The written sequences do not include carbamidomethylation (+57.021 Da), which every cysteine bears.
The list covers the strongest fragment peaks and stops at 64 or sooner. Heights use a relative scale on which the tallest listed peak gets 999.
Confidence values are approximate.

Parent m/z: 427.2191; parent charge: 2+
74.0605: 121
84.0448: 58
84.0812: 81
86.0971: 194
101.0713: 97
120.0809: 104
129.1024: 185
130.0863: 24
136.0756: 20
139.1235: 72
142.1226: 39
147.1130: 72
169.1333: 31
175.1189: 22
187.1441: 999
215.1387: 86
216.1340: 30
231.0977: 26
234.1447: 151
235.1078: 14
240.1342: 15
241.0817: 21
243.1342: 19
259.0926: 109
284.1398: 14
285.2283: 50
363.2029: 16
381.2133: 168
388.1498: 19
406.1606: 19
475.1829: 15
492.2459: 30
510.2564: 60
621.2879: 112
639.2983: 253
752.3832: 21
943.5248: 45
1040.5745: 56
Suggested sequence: TIEEFSK
Chance of being right: 99%
Modified residues: none; Formula: C38H60N8O14; Intensity explained: 86%; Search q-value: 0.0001; Measured neutral mass: 852.424 Da; Stretches of unproven order: none
Assigned peaks: a2 at 187.14, y5 at 639.30, Imm-L/I at 86.10, y1-H2O at 129.10, y3 at 381.21, y2 at 234.14, a1 at 74.06, y5-H2O at 621.29, internal EE at 259.09, Imm-F at 120.08, b2 at 215.14, Imm-K-NH3 at 84.08, y1 at 147.11, y4 at 510.26, Imm-E-H2O at 84.04, y2-H2O at 216.13, y4-H2O at 492.25, internal EE-CO at 231.10, y1-NH3 at 130.09, internal EE-H2O at 241.08, y6 at 752.38, internal EEF-H2O at 388.15, internal EEF at 406.16, internal IE at 243.13, y3-H2O at 363.20, internal FS at 235.11

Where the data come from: Sample species: Schistosoma mansoni. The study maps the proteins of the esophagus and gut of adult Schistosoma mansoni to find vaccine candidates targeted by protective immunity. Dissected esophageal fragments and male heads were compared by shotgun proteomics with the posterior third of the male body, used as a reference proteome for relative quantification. Recorded for this sample: material: esophageal fragment; time: adult, 45 days after mouse infection. Enzyme: trypsin.